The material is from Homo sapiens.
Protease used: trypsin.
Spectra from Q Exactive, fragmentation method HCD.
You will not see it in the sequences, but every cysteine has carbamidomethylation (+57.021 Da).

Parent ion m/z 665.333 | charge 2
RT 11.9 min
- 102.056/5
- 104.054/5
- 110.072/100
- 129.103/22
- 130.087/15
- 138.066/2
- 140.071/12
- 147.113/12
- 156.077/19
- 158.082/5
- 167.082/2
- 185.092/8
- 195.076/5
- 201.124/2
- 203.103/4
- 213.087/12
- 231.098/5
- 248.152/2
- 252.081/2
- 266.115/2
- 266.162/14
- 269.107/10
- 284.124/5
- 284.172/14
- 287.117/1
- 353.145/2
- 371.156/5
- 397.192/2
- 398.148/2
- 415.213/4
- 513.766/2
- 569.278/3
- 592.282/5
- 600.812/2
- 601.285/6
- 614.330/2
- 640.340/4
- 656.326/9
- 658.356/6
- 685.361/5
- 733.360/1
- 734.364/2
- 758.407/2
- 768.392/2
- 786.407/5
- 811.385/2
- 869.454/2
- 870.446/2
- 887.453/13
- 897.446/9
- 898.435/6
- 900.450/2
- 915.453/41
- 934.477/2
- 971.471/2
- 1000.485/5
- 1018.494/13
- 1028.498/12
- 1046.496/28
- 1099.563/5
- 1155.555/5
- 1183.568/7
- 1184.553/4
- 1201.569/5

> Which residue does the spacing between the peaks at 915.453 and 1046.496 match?
The gap is 131.043, which matches methionine (M), residue mass 131.040.

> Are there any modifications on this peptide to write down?
No modifications to list.

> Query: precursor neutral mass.
Taking the proton mass 1.00728 off the m/z and then multiplying by 2 gives 1328.651 Da.

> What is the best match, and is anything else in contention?
ETASLRQEMHK (0.99)

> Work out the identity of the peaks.
y1 (147.113), y2 (284.172), y3 (415.213), y9 (1099.563), y10++ (600.812), b2 (231.098), b6 (658.356), b7 (786.407), b8 (915.453), b9 (1046.496), b10++ (592.282), y1-H2O (129.103), y1-NH3 (130.087), y2-H2O (266.162), y6-NH3 (811.385), b2-H2O (213.087), b3-H2O (284.124), b4-H2O (371.156), b6-H2O (640.340), b8-H2O (897.446), b8-NH3 (898.435), a1 (102.056), a2 (203.103), a9 (1018.494), p-H2O++ (656.326), int. SL (201.124), int. MH (269.107), int. EMH (398.148), imm(M) (104.054), imm(H) (110.072)

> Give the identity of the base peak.
mz=110.072; ion=imm(H); description=the immonium ion of histidine

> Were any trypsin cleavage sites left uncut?
It contains 1, located after R6.

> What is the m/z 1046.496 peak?
m/z 1046.496 represents b9, namely the first 9 residues (ETASLRQEM), charge 1+.

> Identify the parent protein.
Apolipoprotein A-I (APOA1, P15497, Bos taurus), residues 101 to 111.